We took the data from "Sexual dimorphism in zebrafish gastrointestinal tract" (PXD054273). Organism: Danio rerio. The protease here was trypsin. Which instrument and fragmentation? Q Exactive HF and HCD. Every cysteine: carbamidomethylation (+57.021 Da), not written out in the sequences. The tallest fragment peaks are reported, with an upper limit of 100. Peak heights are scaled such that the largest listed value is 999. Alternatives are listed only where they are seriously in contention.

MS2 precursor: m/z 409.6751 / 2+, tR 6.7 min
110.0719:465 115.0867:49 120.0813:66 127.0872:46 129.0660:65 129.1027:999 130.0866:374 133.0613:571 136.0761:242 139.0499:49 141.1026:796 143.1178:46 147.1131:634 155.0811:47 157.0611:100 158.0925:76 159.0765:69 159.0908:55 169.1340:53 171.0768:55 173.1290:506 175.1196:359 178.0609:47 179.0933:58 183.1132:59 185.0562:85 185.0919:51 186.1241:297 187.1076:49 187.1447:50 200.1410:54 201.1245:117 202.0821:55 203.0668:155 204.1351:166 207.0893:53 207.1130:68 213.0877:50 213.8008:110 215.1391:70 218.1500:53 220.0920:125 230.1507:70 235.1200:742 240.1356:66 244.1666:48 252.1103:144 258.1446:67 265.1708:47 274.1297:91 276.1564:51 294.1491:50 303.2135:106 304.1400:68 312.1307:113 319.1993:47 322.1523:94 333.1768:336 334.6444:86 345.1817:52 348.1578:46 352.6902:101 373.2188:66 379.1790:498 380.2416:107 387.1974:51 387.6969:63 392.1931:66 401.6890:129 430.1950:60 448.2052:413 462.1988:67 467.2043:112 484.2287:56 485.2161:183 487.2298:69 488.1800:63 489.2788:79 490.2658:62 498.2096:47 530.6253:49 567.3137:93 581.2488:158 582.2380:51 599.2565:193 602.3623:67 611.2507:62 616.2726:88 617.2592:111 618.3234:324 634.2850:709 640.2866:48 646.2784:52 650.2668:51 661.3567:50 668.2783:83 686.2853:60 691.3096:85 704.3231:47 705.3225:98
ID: HPSYNSN
Confidence: strong
Competing matches: none
PTMs: none
Molecular formula: C34H47N11O13
Error: +0.2 ppm
Explained intensity: 24%
Backbone bonds with an ion: 5 of 6
Residues whose order the peaks leave open: H1-P2
Peak labels: 110.0719 -> H immonium | 133.0613 -> y1 | 136.0761 -> Y immonium | 202.0821 -> y2-H2O | 203.0668 -> y2-NH3 | 220.0920 -> y2 | 235.1200 -> b2 | 304.1400 -> b3-H2O | 322.1523 -> b3 | 334.6444 -> b6-H2O++ | 348.1578 -> PSY internal | 462.1988 -> PSYN internal | 467.2043 -> b4-H2O | 485.2161 -> b4 | 581.2488 -> b5-H2O | 582.2380 -> b5-NH3 | 599.2565 -> b5 | 668.2783 -> b6-H2O | 686.2853 -> b6